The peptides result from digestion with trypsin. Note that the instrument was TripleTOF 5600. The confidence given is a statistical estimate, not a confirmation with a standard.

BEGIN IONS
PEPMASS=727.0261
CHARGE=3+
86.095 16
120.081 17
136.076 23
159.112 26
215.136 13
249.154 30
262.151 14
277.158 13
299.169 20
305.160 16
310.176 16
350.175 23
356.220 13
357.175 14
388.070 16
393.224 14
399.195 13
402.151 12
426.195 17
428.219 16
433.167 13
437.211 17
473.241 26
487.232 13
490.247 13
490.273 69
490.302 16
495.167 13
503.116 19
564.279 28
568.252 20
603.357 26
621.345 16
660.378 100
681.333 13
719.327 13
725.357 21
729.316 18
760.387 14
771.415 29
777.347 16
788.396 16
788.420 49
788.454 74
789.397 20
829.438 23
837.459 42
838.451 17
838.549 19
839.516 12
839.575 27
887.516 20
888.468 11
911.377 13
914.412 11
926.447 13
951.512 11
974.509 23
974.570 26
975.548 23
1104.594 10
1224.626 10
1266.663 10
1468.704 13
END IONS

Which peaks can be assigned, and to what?
393.224 → y3
490.273 → y4
603.357 → y5
660.378 → y6
788.454 → y7
887.516 → y8
1266.663 → y11
1468.704 → y13
350.175 → b3
305.160 → y2-NH3
771.415 → y7-NH3
159.112 → a2
299.169 → internal QGL
86.095 → immonium L/I
120.081 → immonium F
136.076 → immonium Y

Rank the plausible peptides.
SVYITFSDYESVQGLPAFR, 0.99

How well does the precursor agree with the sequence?
m/z (calc) = 727.0284; error = -3.1 ppm.

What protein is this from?
Lysosome membrane protein 2 (SCARB2, Q14108), residues 276 to 294.

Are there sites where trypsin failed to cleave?
Count: 0.

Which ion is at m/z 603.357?
You are looking at y5 at m/z 603.357, which corresponds to the last 5 residues (LPAFR), charge 1+.